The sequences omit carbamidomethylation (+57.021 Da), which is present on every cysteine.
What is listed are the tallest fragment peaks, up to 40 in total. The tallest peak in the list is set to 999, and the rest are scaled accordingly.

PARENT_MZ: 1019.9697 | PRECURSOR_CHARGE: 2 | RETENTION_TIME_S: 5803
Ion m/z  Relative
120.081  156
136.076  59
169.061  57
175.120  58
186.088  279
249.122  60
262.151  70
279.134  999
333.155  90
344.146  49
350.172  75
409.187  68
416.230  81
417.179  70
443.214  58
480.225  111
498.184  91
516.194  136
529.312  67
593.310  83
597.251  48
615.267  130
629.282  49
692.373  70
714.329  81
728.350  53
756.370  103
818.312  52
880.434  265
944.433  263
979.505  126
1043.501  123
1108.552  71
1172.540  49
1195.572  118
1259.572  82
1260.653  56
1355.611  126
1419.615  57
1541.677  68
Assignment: IGDDDIVVVGGTENM[Oxidation]SAAPY
Match probability: 0.90
Theoretical neutral mass: 2037.9201 Da
Bonds covered: 5 of 19
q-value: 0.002
Residues the ladder does not order: I1-D5, V8-A17, P19-Y20
Fragment matches:
mz,ion
279.134,y2
350.172,y3
516.194,b5
629.282,b6
728.350,b7
498.184,b5-18
344.146,int DDI
443.214,int DDIV
136.076,immonium Y

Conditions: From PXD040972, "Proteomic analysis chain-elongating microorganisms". Conditions of this sample: organism: Clostridium kluyveri-dominated enrichment culture; material: cell pellet; medium: mineral medium. The digestion used trypsin. Spectra from Q Exactive, fragmentation method HCD.